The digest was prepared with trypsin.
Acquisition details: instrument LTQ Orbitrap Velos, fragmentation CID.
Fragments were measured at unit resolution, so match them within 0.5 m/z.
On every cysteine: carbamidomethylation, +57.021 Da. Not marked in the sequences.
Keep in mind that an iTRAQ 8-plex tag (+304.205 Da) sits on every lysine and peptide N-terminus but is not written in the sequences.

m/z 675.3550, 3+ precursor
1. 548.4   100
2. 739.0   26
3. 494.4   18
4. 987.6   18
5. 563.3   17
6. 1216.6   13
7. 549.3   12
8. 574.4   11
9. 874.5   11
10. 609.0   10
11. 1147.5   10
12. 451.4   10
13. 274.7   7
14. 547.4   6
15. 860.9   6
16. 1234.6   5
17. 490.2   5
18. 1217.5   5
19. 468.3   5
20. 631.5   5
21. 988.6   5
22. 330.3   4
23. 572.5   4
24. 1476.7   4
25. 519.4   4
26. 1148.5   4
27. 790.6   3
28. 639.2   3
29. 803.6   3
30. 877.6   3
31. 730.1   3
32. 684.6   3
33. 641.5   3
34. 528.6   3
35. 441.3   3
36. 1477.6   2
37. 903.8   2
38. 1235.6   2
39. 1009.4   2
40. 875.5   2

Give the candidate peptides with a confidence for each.
YYDQICSIEPK
Estimated confidence: almost certain

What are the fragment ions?
m/z 548.4: y2+
m/z 739.0: b9++
m/z 494.4: b5++
m/z 987.6: b5+
m/z 1216.6: b7-H2O+
m/z 549.3: y2+ iso1
m/z 574.4: b6++
m/z 874.5: b4+
m/z 609.0: b7-H2O++
m/z 1147.5: b6+
m/z 451.4: y1+
m/z 274.7: y2++
m/z 1234.6: b7+
m/z 1217.5: b7-H2O+ iso1
m/z 468.3: b1+
m/z 631.5: b2+
m/z 988.6: b5+ iso1
m/z 1476.7: b9+
m/z 519.4: y6++
m/z 1148.5: b6+ iso1
m/z 790.6: y4+
m/z 877.6: y5+
m/z 730.1: b9-H2O++
m/z 1477.6: b9+ iso1
m/z 1235.6: b7+ iso1
m/z 875.5: b4+ iso1

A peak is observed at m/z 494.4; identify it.
mz=494.4; ion=b5++; description=the first 5 residues (YYDQI), charge 2+

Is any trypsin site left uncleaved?
Missed cleavages: none.